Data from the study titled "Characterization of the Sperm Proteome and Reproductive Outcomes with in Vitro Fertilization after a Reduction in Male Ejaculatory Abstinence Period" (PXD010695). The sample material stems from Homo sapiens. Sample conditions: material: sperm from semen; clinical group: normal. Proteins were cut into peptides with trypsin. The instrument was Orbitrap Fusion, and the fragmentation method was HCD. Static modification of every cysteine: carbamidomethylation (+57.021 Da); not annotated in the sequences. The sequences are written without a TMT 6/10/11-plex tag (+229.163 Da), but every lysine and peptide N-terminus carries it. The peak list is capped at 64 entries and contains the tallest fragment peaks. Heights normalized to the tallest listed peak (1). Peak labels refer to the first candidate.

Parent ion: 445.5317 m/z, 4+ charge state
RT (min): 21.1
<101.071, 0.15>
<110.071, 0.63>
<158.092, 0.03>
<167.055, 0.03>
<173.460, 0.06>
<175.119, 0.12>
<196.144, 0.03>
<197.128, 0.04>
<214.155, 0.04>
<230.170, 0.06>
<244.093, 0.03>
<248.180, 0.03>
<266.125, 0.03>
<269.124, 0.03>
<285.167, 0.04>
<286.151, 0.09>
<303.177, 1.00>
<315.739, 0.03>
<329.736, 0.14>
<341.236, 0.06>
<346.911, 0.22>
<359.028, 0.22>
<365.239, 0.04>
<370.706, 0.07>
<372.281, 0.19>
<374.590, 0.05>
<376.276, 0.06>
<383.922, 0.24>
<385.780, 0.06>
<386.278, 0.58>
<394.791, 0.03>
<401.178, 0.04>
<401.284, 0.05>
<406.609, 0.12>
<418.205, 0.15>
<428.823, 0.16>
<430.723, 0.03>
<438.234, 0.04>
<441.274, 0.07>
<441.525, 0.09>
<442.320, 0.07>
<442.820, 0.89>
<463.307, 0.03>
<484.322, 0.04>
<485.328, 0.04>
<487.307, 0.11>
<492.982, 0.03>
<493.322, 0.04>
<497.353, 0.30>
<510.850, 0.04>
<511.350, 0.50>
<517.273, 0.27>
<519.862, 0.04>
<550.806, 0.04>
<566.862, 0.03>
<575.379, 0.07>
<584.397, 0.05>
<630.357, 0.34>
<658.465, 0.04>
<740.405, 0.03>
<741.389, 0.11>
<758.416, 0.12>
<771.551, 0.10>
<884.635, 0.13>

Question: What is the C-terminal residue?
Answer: It is arginine (R).

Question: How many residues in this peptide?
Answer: Residue count: 11.

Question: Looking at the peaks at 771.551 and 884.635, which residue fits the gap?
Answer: Spacing 113.084 -> leucine or isoleucine (L/I), residue mass 113.084.

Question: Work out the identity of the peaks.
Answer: Imm-Q 101.071 | Imm-H 110.071 | y1-NH3 158.092 | y1 175.119 | cleaved tag 230.170 | DQ internal 244.093 | HQ internal 266.125 | y2-H2O 285.167 | y2-NH3 286.151 | y2 303.177 | b2 2+ 329.736 | b5 3+ 341.236 | y6-H2O 2+ 370.706 | b6 3+ 383.922 | b3 2+ 386.278 | y3-NH3 401.178 | y3 418.205 | prec-NH3 4+ 441.274 | prec-NH3 4+ 13C 441.525 | b4 2+ 442.820 | b9 3+ 492.982 | b9 3+ 13C 493.322 | b5 2+ 511.350 | y4 517.273 | b6-NH3 2+ 566.862 | b6 2+ 575.379 | y5 630.357 | b2 658.465 | y6-H2O 740.405 | y6-NH3 741.389 | y6 758.416 | b3 771.551 | b4 884.635

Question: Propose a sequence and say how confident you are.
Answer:
#1 KAILHQLVDQR (confidence 0.99)

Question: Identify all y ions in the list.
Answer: y1, y2, y3, y4, y5 and y6.

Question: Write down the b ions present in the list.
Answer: b2, b3, b4, b5, b6 and b9.